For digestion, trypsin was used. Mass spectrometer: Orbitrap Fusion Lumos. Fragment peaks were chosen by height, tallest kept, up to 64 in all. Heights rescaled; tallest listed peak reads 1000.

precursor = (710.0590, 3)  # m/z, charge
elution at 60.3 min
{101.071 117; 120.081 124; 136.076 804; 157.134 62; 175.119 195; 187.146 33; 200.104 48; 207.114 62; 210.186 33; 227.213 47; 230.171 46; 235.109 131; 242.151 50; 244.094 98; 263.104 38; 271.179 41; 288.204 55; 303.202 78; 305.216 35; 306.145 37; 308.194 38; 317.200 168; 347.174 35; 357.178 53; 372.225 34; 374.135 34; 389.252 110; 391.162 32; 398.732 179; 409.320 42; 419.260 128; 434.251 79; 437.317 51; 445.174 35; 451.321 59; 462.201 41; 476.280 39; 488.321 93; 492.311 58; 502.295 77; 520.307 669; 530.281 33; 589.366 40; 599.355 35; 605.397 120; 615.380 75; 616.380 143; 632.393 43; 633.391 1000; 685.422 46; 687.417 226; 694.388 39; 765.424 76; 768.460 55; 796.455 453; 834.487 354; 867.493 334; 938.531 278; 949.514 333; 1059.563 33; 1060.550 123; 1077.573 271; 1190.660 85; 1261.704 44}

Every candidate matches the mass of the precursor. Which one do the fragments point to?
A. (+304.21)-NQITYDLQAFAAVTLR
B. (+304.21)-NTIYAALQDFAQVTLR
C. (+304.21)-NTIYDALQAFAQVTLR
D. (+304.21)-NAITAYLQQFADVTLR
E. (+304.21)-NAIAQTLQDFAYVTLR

The answer is B, (+304.21)-NTIYAALQDFAQVTLR. For the b and y ions, the match counts are 5 for A, 17 for B, 11 for C, 9 for D and 5 for E.

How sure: 0.90
What each peak is:
633.39 b3+
136.08 immonium Y
520.31 b2+
796.46 b4+
834.49 y7+
867.49 b5+
949.51 y8+
938.53 b6+
1077.57 y9+
687.42 y6+
175.12 y1+
616.38 y5+
235.11 internal YA
419.26 b1+
120.08 immonium F
1060.55 y9-NH3+
605.40 a3+
101.07 immonium Q
389.25 y3+
244.09 internal QD
488.32 y4+
1190.66 y10+
502.30 b2-H2O+
615.38 b3-H2O+
207.11 internal YA-CO
492.31 a2+
288.20 y2+
768.46 a4+
357.18 internal LQD
242.15 internal LQ
200.10 internal AQ
1261.70 y11+
271.18 y2-NH3+
462.20 internal QDFA
263.10 internal DF
306.15 internal YAA
347.17 internal FAQ
599.36 y5-NH3+
305.22 tag ion
372.23 y3-NH3+
530.28 y9-H2O++
1059.56 y9-H2O+
391.16 internal QDF